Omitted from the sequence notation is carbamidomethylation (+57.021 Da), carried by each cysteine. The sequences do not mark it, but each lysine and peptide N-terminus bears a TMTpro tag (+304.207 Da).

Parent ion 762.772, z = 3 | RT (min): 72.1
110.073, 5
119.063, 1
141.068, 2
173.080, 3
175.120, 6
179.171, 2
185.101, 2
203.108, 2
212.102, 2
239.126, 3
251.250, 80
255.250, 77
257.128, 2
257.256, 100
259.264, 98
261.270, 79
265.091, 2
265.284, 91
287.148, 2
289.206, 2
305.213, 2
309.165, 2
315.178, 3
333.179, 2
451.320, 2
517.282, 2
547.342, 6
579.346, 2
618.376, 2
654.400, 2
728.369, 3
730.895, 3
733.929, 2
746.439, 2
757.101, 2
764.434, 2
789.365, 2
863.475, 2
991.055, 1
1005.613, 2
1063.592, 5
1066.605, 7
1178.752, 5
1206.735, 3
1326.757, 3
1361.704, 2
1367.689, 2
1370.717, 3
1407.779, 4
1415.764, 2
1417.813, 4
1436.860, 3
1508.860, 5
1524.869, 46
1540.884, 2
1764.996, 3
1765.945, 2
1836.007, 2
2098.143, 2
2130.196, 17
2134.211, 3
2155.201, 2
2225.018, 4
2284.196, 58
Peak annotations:
| m/z | ion |
|---|---|
| 305.213 | tag ion |
| 451.320 | y1 |
| 547.342 | b2 |
| 618.376 | b3 |
| 746.439 | b4 |
| 757.101 | p-17(3+) |
| 1178.752 | b5 |
| 1540.884 | y8 |
| 1836.007 | b11 |
What it could be:
1. ELAQKQEEEAAK 90%
Modifications: only the fixed ones; Backbone bonds with an ion: 5 of 11; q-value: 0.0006; Precursor neutral mass: 2285.294 Da; Residues whose order the peaks leave open: E1-L2, Q6-A11

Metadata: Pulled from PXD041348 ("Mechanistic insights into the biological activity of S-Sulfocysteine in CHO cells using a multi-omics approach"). Derived from Cricetulus griseus. Sample conditions: run type: fraction series; strain: CHO-K1 GS; material: cells; extract: tryptic peptides, high pH reversed-phase fraction; fraction: fraction 2. The enzyme used for digestion was trypsin. Tandem mass spectra were obtained on timsTOF Pro.